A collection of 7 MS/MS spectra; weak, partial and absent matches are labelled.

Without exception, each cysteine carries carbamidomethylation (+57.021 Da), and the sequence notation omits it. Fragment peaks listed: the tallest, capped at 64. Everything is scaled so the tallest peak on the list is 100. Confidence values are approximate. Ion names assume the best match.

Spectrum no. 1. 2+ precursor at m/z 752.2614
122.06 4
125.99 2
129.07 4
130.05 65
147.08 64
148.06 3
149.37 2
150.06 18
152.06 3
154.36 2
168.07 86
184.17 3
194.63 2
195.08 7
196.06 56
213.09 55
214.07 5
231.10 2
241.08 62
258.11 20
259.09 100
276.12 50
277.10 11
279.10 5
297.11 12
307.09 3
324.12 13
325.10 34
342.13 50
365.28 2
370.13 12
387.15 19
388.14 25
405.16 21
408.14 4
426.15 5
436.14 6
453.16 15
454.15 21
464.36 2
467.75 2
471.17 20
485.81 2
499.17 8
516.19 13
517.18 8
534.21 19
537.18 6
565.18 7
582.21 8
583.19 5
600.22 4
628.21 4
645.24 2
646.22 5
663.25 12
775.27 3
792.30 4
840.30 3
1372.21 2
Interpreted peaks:
a2	231.10
b2-H2O	241.08
b2	259.09
b3-NH3	370.13
b3	387.15
int. EEE	388.14
b4-NH3	499.17
b4	516.19
b5-NH3	628.21
b5	645.24
Best hit: EEQEEEDDS[Phospho]WK
P(correct): 90%
Runners-up: none close

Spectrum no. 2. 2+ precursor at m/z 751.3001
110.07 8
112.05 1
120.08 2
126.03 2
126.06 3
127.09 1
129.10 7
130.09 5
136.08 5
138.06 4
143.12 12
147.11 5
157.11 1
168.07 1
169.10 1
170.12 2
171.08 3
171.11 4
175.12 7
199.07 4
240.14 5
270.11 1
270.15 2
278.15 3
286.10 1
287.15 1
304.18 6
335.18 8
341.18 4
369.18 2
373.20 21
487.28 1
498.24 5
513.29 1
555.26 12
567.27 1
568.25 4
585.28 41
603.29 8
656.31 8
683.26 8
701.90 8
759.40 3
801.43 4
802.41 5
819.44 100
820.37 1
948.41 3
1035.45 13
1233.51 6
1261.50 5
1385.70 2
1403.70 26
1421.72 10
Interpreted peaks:
y1-H2O	129.10
y1-NH3	130.09
imm. Y	136.08
a2	143.12
y1	147.11
b2	171.11
b3-H3PO4	240.14
y2	278.15
y3	335.18
b4-H3PO4	369.18
y4	498.24
y5	555.26
y6	656.31
y8	948.41
y9	1035.45
y11-H3PO4	1233.51
Best hit: AVS[Phospho]ESEYTGYGMK
P(correct): 98%
Runners-up: none close

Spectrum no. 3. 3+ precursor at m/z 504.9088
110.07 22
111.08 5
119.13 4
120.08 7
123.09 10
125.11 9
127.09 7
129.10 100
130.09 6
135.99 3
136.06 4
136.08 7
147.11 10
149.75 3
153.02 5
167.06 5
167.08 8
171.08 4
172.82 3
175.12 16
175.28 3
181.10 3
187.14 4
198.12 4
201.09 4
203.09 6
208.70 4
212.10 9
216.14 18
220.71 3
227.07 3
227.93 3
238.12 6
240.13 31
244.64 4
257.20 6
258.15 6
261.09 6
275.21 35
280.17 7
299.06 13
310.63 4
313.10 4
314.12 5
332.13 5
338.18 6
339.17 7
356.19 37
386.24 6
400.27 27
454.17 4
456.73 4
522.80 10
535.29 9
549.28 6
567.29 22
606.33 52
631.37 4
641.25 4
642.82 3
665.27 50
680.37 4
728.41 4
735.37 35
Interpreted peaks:
y1-H2O	129.10
y1-NH3	130.09
y1	147.11
b2-H2O	198.12
int. EA	201.09
int. AM	203.09
int. PN	212.10
b2	216.14
int. EK-H2O	240.13
y2-H2O	257.20
int. EK	258.15
int. ME	261.09
y2	275.21
int. EAM-H2O	314.12
int. EAM	332.13
b4-H3PO4	356.19
y3-H2O	386.24
b4	454.17
y4	535.29
b6-H3PO4	567.29
y5	606.33
b6	665.27
b7-H3PO4	680.37
y6	735.37
Best hit: KSS[Phospho]APNLEAMEKK
P(correct): 85%
Runners-up: KS[Phospho]SAPNLEAMEKK, probability 10%
The doubt is over which residue is modified.

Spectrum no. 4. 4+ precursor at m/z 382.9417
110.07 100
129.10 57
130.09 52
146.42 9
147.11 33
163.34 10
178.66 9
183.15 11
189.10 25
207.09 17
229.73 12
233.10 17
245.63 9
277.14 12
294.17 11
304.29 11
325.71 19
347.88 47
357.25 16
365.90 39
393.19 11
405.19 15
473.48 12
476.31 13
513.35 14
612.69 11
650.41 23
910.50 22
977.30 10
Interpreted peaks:
imm. H	110.07
y1-H2O	129.10
y1-NH3	130.09
y1	147.11
int. HR	294.17
y5++	325.71
y3	357.25
y4	513.35
y5	650.41
y7	910.50
Best hit: KSS[Phospho]HVMEHRPLK
P(correct): 50%
Runners-up: KS[Phospho]SHVMEHRPLK, probability 35%
The doubt is over which residue is modified.

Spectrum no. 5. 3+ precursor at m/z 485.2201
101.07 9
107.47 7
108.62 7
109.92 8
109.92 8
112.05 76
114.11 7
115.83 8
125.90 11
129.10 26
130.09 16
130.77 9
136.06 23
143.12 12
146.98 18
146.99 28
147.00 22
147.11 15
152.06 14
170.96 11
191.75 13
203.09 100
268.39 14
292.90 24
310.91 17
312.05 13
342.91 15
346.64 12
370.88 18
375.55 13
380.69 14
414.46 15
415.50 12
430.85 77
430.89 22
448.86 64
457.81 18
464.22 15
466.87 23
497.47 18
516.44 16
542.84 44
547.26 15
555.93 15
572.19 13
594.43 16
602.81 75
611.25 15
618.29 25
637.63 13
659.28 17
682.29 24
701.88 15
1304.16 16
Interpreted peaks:
y1-H2O	129.10
y1-NH3	130.09
y1	147.11
y4	464.22
y5-CH4SO	547.26
y5	611.25
y6-CH4SO	618.29
b6	659.28
y6	682.29
Best hit: AYHAESIAM[Oxidation]EGMK
P(correct): 90%
Runners-up: none close

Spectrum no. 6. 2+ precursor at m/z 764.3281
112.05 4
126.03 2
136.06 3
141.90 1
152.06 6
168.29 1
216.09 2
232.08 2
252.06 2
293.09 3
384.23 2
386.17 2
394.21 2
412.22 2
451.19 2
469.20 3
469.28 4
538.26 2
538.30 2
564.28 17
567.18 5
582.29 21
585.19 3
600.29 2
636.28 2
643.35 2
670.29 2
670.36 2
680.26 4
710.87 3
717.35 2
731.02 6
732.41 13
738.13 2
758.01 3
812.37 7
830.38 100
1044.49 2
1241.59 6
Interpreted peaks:
b4-H3PO4	386.17
y5	469.28
y6-H3PO4	538.30
b5-H2O	567.18
b5	585.19
b6-H3PO4	600.29
y6	636.28
y12++	670.29
b6-H2O	680.26
y8-H3PO4	732.41
y8-H2O	812.37
y8	830.38
y10	1044.49
y12-H3PO4	1241.59
Best hit: TSS[Phospho]QTIPPS[Phospho]PGPAK
P(correct): 85%
Runners-up: something else, probability 15%

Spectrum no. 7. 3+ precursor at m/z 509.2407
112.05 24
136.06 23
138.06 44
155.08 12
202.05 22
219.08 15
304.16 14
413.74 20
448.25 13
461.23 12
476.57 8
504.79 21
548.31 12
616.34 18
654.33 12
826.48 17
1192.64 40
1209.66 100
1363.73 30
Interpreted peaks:
b2-CH4SO	155.08
b2	219.08
y7++	413.74
y8-H3PO4++	448.25
y9-H3PO4++	504.79
y10-H3PO4++	548.31
y5	616.34
y11++	654.33
y7	826.48
y11-H3PO4	1209.66
Best hit: AM[Oxidation]NSLS[Phospho]PLSRPEK
P(correct): 99%
Runners-up: none close

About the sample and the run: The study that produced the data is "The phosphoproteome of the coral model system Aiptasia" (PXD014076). The origin of the sample is Exaiptasia diaphana. Phosphoproteomics of the sea anemone Aiptasia comparing aposymbiotic (symbiont-free) and symbiotic anemones. Digestion of the proteins employed trypsin. Charge deconvolution was applied to those fragments whose charge was readable.